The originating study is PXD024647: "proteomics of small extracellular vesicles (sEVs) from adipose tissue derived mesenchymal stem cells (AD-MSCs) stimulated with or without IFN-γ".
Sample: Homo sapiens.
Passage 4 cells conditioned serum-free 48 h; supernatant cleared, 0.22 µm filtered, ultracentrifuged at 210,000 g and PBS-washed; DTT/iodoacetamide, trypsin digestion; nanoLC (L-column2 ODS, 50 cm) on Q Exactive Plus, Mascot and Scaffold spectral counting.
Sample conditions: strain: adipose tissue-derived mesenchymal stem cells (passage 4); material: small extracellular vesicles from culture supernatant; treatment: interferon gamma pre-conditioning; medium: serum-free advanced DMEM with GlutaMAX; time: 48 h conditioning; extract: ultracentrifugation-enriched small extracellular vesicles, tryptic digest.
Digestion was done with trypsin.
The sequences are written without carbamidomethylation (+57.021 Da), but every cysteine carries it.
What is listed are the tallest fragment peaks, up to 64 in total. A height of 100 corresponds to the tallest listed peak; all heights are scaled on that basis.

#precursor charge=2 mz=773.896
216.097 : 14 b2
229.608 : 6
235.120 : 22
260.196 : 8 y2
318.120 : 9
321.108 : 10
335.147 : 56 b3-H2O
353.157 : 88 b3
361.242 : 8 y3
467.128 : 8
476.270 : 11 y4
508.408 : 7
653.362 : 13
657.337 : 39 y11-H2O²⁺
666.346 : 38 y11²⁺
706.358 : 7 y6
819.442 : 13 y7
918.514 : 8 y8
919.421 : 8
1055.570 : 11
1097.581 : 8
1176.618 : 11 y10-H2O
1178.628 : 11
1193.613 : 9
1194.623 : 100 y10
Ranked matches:
  SQHP[Oxidation]YVLTEDTLK	0.70
  other	0.30